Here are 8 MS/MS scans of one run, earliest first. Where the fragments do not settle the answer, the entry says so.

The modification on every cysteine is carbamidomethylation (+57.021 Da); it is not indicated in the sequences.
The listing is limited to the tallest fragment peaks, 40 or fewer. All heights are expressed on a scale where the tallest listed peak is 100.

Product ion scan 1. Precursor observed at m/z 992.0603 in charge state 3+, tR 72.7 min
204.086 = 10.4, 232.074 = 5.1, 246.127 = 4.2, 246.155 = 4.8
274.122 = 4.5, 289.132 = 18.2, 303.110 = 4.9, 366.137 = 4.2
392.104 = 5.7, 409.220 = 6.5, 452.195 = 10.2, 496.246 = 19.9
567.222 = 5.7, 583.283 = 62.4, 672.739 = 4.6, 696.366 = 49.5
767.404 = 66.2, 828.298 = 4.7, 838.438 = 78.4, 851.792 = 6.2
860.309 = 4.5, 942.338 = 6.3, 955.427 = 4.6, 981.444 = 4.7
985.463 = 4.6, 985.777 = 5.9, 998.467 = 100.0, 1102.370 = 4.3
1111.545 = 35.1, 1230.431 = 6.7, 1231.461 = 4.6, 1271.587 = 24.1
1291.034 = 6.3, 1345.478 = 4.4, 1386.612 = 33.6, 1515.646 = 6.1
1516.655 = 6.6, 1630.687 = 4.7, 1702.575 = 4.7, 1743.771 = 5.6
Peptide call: CKYDTCNCQNNEDCLCAALSSYAR isolated at M+1
Certainty: 90%
Explained intensity: 90%
Fragment matches: 246.155 y2; 409.220 y3; 496.246 y4; 583.283 y5; 696.366 y6; 767.404 y7; 838.438 y8; 998.467 y9; 1111.545 y10; 1271.587 y11; 1386.612 y12; 1515.646 y13; 289.132 b2; 452.195 b3; 567.222 b4; 828.298 b6; 942.338 b7; 1102.370 b8; 1230.431 b9; 672.739 b10++; 1702.575 b13; 851.792 b13++; 981.444 y9-NH3; 232.074 int(CA); 246.127 int(CL-CO); 274.122 int(CL); 303.110 int(CAA); 1516.655 y13 M+1

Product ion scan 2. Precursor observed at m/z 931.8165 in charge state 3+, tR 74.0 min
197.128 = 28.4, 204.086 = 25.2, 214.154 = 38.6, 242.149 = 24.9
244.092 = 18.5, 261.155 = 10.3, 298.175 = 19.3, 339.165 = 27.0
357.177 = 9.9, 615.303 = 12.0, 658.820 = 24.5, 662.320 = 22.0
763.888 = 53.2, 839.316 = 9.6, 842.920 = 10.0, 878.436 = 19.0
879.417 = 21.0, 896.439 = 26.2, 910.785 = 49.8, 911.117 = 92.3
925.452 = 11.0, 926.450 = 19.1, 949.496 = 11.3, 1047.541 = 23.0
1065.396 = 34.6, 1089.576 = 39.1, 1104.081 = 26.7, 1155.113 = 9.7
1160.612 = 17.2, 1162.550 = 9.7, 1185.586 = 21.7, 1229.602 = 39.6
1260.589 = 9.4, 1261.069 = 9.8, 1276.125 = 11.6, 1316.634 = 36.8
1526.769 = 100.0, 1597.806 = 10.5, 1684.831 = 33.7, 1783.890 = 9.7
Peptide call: QLNETGGPVLVSAPISPEEQDKLENK isolated at M+1
Certainty: 90%
Explained intensity: 58%
Fragment matches: 261.155 y2; 1229.602 y10; 615.303 y10++; 1316.634 y11; 658.820 y11++; 1526.769 y13; 763.888 y13++; 1597.806 y14; 1684.831 y15; 842.920 y15++; 1783.890 y16; 1104.081 y21++; 242.149 b2; 896.439 b9; 339.165 b3-NH3; 878.436 b9-H2O; 879.417 b9-NH3; 214.154 a2; 197.128 int(PV); 244.092 int(NE); 298.175 int(PIS); 357.177 int(LNE)

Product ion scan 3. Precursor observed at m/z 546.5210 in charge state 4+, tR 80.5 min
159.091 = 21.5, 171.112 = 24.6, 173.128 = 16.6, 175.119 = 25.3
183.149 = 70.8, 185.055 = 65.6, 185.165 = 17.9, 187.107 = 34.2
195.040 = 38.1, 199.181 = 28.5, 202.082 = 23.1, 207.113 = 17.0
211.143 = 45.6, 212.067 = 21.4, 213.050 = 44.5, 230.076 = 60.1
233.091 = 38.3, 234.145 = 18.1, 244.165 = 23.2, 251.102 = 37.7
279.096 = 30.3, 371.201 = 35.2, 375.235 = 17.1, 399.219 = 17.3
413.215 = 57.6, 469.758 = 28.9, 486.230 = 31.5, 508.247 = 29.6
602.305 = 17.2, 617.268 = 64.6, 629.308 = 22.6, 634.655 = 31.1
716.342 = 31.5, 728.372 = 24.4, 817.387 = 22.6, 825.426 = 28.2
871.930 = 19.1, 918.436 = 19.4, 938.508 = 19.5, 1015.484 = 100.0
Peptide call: DNPLVNYTHLPTTVMDHSK isolated at M+1
Certainty: 90%
Explained intensity: 39%
Fragment matches: 234.145 y2; 371.201 y3; 486.230 y4; 617.268 y5; 716.342 y6; 817.387 y7; 918.436 y8; 1015.484 y9; 508.247 y9++; 871.930 y15++; 230.076 b2; 212.067 b2-H2O; 213.050 b2-NH3; 202.082 a2

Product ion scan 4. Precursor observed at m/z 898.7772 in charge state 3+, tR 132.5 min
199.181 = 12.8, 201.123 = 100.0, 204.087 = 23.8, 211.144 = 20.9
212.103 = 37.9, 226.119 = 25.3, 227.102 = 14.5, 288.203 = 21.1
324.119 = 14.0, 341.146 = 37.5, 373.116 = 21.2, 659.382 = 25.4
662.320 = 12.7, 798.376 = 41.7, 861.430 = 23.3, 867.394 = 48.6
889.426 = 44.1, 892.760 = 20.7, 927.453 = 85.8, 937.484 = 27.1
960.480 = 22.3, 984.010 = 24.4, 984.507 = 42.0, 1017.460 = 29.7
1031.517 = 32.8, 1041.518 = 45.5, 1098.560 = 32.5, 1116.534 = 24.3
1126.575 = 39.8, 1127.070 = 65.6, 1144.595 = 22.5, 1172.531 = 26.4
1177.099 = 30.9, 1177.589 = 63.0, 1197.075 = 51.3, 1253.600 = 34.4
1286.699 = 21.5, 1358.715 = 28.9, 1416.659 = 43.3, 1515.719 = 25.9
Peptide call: NPETGLDLPQLVYHVENEGAAGVDR isolated at M+1
Certainty: 90%
Explained intensity: 46%
Fragment matches: 1017.460 y10; 1116.534 y11; 1253.600 y12; 1416.659 y13; 1515.719 y14; 927.453 y17++; 984.010 y18++; 1041.518 y19++; 1126.575 y21++; 1177.099 y22++; 212.103 b2; 341.146 b3; 960.480 b17++; 324.119 b3-NH3; 892.760 prec-NH3+++; 984.507 y18++ M+1; 1127.070 y21++ M+1

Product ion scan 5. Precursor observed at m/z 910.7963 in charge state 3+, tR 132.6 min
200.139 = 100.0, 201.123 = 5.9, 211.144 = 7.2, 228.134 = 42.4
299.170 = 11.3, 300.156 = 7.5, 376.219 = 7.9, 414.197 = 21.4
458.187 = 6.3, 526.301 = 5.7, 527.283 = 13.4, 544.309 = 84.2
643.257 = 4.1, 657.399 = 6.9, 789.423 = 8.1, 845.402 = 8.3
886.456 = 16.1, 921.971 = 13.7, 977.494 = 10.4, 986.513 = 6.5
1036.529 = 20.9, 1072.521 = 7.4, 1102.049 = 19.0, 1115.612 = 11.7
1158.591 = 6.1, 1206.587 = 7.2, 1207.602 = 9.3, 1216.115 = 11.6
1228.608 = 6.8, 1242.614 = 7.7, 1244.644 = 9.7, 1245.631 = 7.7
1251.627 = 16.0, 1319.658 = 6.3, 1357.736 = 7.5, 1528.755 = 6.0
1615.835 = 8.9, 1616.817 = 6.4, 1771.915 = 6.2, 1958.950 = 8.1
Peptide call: NIADLMTQAGVEELESENKIPATQK isolated at M+1
Certainty: 90%
Explained intensity: 84%
Fragment matches: 376.219 y3; 544.309 y5; 657.399 y6; 1115.612 y10; 1244.644 y11; 1357.736 y12; 1615.835 y14; 1771.915 y16; 886.456 y16++; 921.971 y17++; 1036.529 y19++; 1102.049 y20++; 1158.591 y21++; 1216.115 y22++; 1251.627 y23++; 228.134 b2; 299.170 b3; 414.197 b4; 527.283 b5; 526.301 y5-H2O; 977.494 y18-NH3++; 1207.602 y22-NH3++; 1242.614 y23-H2O++; 200.139 a2; 211.144 int(IP); 300.156 int(IAD)

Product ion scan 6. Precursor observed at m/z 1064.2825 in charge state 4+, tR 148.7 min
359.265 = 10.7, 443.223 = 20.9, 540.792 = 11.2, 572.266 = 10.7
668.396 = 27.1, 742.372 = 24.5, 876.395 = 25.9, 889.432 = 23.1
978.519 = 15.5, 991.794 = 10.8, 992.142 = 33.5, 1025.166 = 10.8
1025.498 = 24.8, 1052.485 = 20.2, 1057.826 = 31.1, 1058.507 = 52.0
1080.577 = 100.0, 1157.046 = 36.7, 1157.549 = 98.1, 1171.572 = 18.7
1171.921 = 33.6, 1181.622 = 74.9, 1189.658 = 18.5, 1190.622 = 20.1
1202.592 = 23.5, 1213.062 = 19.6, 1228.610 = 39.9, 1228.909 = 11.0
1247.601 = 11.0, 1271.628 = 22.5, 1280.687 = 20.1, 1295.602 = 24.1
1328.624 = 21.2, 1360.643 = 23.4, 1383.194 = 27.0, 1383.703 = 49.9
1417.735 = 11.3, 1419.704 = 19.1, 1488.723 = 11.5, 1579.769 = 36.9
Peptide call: ADKQEAVFENLDKPGETQVISYEMLHVTPPMSPPDVLK isolated at M+1
Certainty: 80%
Also possible: ADKQEAVFENLDKPGETQ[Deamidated]VISYEMLHVTPPMSPPDVLK (10%)
Fragment matches for the first candidate: 359.265 y3; 668.396 y6; 1080.577 y10; 540.792 y10++; 1181.622 y11; 1280.687 y12; 1417.735 y13; 1383.194 y25++; 443.223 b4; 572.266 b5; 742.372 b7; 889.432 b8; 1360.643 b12; 1488.723 b13; 1058.507 b28+++; 1383.703 y25++ M+1

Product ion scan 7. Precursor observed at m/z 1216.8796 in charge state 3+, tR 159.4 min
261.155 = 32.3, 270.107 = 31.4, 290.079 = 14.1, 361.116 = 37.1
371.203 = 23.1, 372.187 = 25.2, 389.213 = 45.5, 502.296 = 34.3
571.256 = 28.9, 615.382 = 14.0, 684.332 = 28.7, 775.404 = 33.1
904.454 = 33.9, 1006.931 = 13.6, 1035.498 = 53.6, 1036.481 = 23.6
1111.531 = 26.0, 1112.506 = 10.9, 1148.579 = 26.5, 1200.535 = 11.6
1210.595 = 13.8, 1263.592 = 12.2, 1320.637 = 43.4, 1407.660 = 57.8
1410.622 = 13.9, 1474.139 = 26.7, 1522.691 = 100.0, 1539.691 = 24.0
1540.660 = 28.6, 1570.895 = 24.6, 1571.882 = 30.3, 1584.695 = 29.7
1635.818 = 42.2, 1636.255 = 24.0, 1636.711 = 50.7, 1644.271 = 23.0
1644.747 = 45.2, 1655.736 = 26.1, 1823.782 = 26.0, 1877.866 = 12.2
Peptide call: ACEPIIQNFCHDVADNQIDSGDLMECLIQNK isolated at M+1
Certainty: 90%
Explained intensity: 64%
Fragment matches: 261.155 y2; 389.213 y3; 502.296 y4; 615.382 y5; 775.404 y6; 904.454 y7; 1035.498 y8; 1148.579 y9; 1263.592 y10; 1320.637 y11; 1407.660 y12; 1522.691 y13; 1877.866 y16; 1644.271 y28++; 361.116 b3; 571.256 b5; 684.332 b6; 1584.695 b13; 1655.736 b14; 1006.931 b17++; 371.203 y3-H2O; 372.187 y3-NH3; 1474.139 y25-NH3++; 290.079 int(CE)

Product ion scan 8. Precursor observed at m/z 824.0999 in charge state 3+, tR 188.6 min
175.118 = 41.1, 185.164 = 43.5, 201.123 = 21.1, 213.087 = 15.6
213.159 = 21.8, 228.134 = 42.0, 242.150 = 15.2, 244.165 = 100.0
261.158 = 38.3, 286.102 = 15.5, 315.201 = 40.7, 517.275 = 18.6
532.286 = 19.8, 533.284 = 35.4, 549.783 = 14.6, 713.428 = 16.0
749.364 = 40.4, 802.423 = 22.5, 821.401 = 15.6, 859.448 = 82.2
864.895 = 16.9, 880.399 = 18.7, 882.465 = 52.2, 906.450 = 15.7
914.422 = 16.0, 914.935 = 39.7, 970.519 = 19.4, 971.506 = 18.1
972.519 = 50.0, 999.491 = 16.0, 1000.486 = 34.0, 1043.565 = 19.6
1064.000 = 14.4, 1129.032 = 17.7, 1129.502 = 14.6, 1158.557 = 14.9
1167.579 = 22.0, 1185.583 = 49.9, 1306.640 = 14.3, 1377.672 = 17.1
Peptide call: LFNHLSAVSESIQ[Deamidated]ALGWVAMAPK
Certainty: 50%
Also possible: LFNHLSAVSESIQALGWVAMAPK isolated at M+1 (40%)
Fragment matches for the first candidate: 244.165 y2; 315.201 y3; 517.275 y5; 802.423 y7; 859.448 y8; 972.519 y9; 1043.565 y10; 261.158 b2; 549.783 b10++; 1185.583 b11; 971.506 y19-NH3++; 1167.579 b11-H2O; 201.123 int(LS); 242.150 int(ALG)

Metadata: The origin of the sample is Homo sapiens. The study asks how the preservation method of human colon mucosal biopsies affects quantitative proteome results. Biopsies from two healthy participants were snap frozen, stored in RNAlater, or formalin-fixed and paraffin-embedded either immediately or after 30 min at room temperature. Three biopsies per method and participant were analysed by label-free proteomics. Sample details: material: colon mucosal biopsy (sigmoid colon); clinical group: healthy; treatment: RNAlater; time: 0 min before stabilization; method: label-free nanoLC-MS/MS, Q Exactive Plus, positive HCD. Proteolysis: trypsin. Ions fragmented via HCD.